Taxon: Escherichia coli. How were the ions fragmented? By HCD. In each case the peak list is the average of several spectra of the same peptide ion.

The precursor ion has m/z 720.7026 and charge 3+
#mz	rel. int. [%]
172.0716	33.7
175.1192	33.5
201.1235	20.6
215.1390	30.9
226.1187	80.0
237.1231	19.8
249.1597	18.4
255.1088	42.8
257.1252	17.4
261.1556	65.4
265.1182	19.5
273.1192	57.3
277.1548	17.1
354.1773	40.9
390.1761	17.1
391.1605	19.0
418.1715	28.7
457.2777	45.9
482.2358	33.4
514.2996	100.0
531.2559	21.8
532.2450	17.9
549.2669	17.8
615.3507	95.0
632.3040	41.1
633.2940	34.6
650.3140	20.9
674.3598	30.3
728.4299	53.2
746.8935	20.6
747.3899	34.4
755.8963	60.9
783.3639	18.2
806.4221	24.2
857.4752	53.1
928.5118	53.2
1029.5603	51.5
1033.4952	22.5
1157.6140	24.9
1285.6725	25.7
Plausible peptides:
1. GNTYLTPQQQTAELTGPVNK 99%
Modifications: none | Chemical formula: C93H150N26O33 | Calculated mass: 2159.0859 Da | Bonds covered: 14 of 19 | Protein: Taurine-binding periplasmic protein (tauA, Q47537) | Residues whose order the peaks leave open: G1-N2, Y4-L5, P7-Q8, P17-V18, N19-K20
Identified fragments: 261.1556 (y2 +NK), 457.2777 (y4 +PV), 514.2996 (y5 +G), 615.3507 (y6 +T), 728.4299 (y7 +L), 857.4752 (y8 +E), 928.5118 (y9 +A), 1029.5603 (y10 +T), 1157.6140 (y11 +Q), 1285.6725 (y12 +Q), 755.8963 (y14²⁺ +PQ), 806.4221 (y15²⁺ +T), 172.0716 (b2 +GN), 273.1192 (b3 +T), 549.2669 (b5 +YL), 650.3140 (b6 +T), 746.8935 (y14-H2O²⁺), 255.1088 (b3-H2O), 418.1715 (b4-H2O), 531.2559 (b5-H2O), 532.2450 (b5-NH3), 632.3040 (b6-H2O), 633.2940 (b6-NH3), 215.1390 (internal LT), 226.1187 (internal PQ), 237.1231 (internal TY-CO), 249.1597 (internal YL-CO), 257.1252 (internal QQ), 265.1182 (internal TY), 277.1548 (internal YL), 354.1773 (internal PQQ), 482.2358 (internal PQQQ), 747.3899 (y14-H2O²⁺ 13C)